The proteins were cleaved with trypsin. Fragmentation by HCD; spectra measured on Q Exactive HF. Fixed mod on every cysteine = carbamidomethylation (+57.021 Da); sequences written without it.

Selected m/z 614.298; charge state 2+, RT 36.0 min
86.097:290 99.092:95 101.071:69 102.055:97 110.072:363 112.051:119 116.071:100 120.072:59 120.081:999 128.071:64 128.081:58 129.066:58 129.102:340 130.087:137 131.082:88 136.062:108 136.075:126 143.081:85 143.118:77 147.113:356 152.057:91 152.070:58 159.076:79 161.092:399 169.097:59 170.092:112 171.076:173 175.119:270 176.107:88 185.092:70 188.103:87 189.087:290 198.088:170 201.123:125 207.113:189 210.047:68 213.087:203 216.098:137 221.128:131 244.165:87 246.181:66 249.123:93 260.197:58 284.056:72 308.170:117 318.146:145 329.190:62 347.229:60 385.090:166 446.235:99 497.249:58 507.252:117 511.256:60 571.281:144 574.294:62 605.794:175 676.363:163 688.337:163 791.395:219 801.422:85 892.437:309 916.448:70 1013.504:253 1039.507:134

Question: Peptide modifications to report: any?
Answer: Nope.

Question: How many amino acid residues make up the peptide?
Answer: A total of 11 residues.

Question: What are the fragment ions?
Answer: 147.113 -> y1 +K | 246.181 -> y2 +V | 347.229 -> y3 +T | 676.363 -> y6 +SQN | 791.395 -> y7 +D | 892.437 -> y8 +T | 1039.507 -> y9 +F | 189.087 -> b2 +TS | 129.102 -> y1-18 | 130.087 -> y1-17 | 511.256 -> y9-18^2+ | 171.076 -> b2-18 | 318.146 -> b3-18 | 161.092 -> a2 | 101.071 -> imm Q | 120.081 -> imm F

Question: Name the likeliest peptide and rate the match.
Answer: TSFTDSQNTVK, very high

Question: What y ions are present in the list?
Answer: y1, y2, y3, y6, y7, y8 and y9.

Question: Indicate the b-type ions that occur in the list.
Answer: b2.

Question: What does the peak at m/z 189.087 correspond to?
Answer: At m/z 189.087: b2, corresponding to the first 2 residues (TS), charge 1+.